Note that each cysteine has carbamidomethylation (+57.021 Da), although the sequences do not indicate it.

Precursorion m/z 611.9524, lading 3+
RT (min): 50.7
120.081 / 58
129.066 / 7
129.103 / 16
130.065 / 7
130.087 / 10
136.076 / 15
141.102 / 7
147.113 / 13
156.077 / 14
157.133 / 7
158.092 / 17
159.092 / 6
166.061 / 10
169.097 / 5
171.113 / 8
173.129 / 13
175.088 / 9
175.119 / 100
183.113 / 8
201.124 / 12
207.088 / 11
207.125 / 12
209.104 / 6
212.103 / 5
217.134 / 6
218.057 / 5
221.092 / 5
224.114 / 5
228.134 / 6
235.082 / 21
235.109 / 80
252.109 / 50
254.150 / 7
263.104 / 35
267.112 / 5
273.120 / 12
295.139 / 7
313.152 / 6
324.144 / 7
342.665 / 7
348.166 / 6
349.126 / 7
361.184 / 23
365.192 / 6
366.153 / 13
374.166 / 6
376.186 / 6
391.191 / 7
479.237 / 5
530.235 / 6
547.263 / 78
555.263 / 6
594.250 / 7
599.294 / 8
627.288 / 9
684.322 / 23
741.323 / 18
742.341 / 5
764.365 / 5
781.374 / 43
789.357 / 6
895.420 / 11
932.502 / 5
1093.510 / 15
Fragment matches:
175.119: y1
361.184: y3
547.263: y4
684.322: y5
342.665: y5^2
781.374: y6
391.191: y6^2
895.420: y7
1093.510: y9
263.104: b2
376.186: b3
627.288: b5
158.092: y1-NH3
273.120: y2-NH3
530.235: y4-NH3
235.109: a2
599.294: a5
212.103: internal NP
224.114: internal NH-CO
228.134: internal LN
252.109: internal NH
295.139: internal NPT-H2O
313.152: internal NPT
324.144: internal HW
365.192: internal LNH
366.153: internal NHN
479.237: internal LNHN
120.081: imm F
159.092: imm W
Peptide: DFLNHNPTNPHWADR
ID confidence: 99%
Mods: none
Precursor mass error: +0.6 ppm
Share of listed intensity explained: 68%
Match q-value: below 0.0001
Source protein: Transketolase (tktA, B4EUH6)
Protein's organism: Proteus mirabilis
Stretches of unproven order: D1-F2, N4-H5, P7-T8, A13-D14

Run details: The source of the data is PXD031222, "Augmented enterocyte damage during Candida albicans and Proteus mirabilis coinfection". Species listed for the study: Candida albicans and Proteus mirabilis HI4320. Sample conditions: strain: HI4320; medium: KBM cell culture medium; treatment: none (unconditioned medium); time: 5 h. Peptides were produced with trypsin as the protease. Acquisition instrument: Q Exactive HF.